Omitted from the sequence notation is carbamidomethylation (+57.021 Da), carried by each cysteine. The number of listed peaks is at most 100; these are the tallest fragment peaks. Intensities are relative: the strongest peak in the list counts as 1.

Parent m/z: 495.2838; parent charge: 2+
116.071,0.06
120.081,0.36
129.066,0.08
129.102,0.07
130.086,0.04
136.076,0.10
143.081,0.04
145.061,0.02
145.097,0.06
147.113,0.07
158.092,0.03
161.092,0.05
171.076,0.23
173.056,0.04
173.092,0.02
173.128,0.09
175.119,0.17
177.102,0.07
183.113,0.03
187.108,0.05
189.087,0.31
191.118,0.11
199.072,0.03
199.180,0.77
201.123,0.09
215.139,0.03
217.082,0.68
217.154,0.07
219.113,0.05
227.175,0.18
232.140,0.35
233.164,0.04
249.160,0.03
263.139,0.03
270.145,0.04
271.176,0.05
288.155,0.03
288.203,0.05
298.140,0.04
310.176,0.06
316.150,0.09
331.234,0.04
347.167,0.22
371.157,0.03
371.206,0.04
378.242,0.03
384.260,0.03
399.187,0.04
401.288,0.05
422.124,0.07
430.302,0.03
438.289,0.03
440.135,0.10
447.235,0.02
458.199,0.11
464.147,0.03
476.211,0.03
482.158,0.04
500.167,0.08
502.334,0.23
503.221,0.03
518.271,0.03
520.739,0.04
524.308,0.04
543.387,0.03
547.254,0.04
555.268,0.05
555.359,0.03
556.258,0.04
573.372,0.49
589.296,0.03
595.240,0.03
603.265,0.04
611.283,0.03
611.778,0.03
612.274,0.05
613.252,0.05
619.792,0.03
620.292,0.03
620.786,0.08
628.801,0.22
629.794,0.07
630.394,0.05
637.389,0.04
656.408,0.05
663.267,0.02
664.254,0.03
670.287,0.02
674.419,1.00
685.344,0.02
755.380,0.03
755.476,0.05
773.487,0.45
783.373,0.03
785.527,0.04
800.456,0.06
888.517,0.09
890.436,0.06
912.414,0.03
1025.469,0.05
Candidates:
#1 TDVTATLLR [0.99]
Modified residues: none
Formula: C42H76N12O15
Theoretical neutral mass: 988.5553 Da
Precursor error: -2.3 ppm
Share of listed intensity explained: 55%
Cleavages seen: 8 of 8
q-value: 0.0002
Protein match: F1-ATP synthase assembly protein (A0A0F7SQV3)
Species: Phaffia rhodozyma
Interpreted peaks: 175.119 = y1, 288.203 = y2, 401.288 = y3, 502.334 = y4, 573.372 = y5, 674.419 = y6, 773.487 = y7, 888.517 = y8, 217.082 = b2, 316.150 = b3, 158.092 = y1-NH3, 271.176 = y2-NH3, 384.260 = y3-NH3, 555.359 = y5-H2O, 656.408 = y6-H2O, 755.476 = y7-H2O, 378.242 = y7-H2O 2+, 199.072 = b2-H2O, 298.140 = b3-H2O, 399.187 = b4-H2O, 189.087 = a2, 288.155 = a3, 145.097 = int TA-CO, 173.092 = int TA, 173.128 = int VT-CO, 183.113 = int VT-H2O, 199.180 = int LL-CO, 201.123 = int VT, 215.139 = int TL, 227.175 = int LL

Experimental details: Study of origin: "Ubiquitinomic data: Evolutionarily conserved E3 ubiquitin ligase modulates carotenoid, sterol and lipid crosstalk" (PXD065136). The sample comes from Phaffia rhodozyma. Sample conditions: strain: CBS 6938; genotype: wild type; material: cells; time: 12 h culture; extract: K-ε-GG ubiquitin remnant peptide enrichment. For digestion, trypsin was used. The spectra come from Q Exactive HF-X, and fragmentation was by HCD.